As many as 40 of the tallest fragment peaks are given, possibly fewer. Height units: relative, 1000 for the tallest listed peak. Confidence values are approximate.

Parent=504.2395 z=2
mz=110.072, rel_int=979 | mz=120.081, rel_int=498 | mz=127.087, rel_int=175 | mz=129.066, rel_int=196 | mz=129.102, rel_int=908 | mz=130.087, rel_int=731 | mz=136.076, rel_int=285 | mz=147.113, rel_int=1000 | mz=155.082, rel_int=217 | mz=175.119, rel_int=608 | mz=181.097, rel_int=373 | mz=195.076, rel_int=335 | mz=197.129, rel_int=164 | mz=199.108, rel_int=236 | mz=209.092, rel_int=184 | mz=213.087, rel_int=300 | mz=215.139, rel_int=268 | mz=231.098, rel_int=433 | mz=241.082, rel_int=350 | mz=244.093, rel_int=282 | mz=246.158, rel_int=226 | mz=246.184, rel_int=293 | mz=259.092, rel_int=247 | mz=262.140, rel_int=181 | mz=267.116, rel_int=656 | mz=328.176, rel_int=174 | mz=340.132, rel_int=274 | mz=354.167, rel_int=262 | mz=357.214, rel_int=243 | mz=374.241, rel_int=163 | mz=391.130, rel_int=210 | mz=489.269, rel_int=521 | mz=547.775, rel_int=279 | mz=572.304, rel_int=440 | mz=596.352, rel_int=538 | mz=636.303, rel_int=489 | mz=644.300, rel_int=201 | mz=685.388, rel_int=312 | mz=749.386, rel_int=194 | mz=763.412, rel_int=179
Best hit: EELM(+15.99)DQVK
Match confidence: confident
Not ruled out: none close
Modified residues: oxidation on M4
Explained intensity: 47%
Cleavages seen: 6 of 7
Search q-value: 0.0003
Fragment matches: y1 at 147.113 | y2 at 246.184 | y3 at 374.241 | y4 at 489.269 | y5 at 636.303 | y6 at 749.386 | b2 at 259.092 | y1-H2O at 129.102 | y1-NH3 at 130.087 | y3-NH3 at 357.214 | y5-CH4SO at 572.304 | y6-CH4SO at 685.388 | b2-H2O at 241.082 | b3-H2O at 354.167 | a2 at 231.098 | int(M(+15.99)DQ) at 391.130

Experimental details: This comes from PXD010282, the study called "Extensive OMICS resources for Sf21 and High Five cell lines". Species listed for the study: Spodoptera frugiperda and Trichoplusia ni. Recorded for this sample: strain: Sf21; material: cells; extract: tryptic peptides, high pH reversed-phase prefractionated; method: MaxQuant Andromeda peak list, HCD FTMS. The digesting enzyme was trypsin. The software merged each recognised isotope cluster into one peak at charge 1.